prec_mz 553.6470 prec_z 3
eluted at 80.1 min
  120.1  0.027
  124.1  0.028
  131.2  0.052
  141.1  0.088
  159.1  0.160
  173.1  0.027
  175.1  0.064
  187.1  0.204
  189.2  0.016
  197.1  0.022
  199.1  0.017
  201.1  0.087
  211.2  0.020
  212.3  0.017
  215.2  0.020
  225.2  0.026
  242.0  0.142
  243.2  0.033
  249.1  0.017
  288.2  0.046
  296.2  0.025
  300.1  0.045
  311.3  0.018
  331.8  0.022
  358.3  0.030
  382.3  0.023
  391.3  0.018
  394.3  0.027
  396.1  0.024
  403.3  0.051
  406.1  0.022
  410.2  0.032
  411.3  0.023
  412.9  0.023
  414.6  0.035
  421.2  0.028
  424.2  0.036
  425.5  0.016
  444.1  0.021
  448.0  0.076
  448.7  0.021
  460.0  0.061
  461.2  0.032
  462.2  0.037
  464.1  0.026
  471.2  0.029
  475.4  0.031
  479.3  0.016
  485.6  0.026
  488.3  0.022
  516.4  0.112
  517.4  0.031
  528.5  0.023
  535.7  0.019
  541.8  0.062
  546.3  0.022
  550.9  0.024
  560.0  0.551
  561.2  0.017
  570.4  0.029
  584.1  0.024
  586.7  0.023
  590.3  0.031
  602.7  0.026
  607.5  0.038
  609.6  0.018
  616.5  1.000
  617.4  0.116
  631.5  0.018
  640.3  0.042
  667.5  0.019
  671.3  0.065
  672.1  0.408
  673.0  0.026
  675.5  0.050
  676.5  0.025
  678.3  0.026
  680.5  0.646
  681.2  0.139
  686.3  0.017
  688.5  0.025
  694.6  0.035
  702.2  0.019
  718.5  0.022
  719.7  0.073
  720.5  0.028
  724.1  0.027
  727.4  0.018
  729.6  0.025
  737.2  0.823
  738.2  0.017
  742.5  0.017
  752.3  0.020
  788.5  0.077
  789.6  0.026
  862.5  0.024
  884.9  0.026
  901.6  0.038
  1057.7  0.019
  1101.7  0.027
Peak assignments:
- a2, 159.1
- y1, 175.1
- b2, 187.1
- b3, 300.1
- y3, 462.2
- y8^2, 516.4
- y9^2, 560.0
- y10^2, 616.5
- y11^2, 680.5
- y12^2, 737.2
Ranked matches:
  GELQLSILIETMRR, 0.99
Monoisotopic mass: 1657.9185 Da | Error: +0.4 ppm | Source protein: Large ribosomal subunit assembly factor BipA (typA, A0A1S1P7R4) | Location: 361-374 | Protein's organism: Methylorubrum extorquens | Order not shown by the fragments: G1-E2, I7-T11, M12-R13

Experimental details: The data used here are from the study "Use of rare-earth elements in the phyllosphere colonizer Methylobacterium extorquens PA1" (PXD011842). In terms of species, the sample is from Methylorubrum extorquens PA1. Experimental condition: strain: PA1; material: bacterial cells. Protein cleavage by trypsin. For these measurements the instrument was Orbitrap Fusion and fragmentation was done by HCD. Fragment m/z values are accurate only to about 0.5.